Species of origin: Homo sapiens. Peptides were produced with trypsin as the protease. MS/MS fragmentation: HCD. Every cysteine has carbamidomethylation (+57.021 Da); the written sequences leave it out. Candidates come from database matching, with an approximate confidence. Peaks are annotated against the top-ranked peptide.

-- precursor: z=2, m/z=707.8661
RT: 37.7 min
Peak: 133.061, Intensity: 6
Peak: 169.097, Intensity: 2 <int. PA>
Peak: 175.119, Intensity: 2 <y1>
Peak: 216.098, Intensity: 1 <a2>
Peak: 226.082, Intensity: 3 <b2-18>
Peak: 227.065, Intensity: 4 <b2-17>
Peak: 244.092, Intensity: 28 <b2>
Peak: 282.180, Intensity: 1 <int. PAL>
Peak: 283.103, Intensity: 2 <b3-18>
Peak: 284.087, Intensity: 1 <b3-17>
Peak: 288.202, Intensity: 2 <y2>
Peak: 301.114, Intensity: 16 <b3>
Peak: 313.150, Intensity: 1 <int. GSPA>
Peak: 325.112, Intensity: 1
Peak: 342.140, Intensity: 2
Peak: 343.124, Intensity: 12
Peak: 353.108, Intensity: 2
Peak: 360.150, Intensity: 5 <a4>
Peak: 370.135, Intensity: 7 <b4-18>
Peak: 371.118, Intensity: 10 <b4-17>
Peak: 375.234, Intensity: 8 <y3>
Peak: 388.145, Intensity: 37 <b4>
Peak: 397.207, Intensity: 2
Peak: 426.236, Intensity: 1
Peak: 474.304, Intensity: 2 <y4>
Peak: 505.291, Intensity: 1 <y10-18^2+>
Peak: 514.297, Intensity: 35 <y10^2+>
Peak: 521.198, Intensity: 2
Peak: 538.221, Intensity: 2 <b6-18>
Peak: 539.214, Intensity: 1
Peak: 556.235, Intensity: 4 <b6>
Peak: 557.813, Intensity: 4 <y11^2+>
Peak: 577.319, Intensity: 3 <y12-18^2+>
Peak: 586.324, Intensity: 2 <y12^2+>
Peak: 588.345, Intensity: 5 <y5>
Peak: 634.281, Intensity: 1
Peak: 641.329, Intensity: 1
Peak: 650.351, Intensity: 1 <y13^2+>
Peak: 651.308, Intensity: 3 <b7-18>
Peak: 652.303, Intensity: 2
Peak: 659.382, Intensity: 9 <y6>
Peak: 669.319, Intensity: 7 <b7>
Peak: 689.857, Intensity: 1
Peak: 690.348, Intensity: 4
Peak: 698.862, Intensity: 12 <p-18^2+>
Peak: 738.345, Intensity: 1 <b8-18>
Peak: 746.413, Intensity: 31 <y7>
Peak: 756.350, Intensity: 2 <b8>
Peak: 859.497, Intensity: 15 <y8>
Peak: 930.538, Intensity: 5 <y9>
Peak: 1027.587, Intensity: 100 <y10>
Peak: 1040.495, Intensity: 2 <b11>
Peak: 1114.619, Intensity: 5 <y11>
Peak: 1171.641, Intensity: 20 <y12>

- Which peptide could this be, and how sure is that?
  DQGSPALSANVSLR
ID confidence: confident, 99%

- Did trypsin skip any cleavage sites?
  None.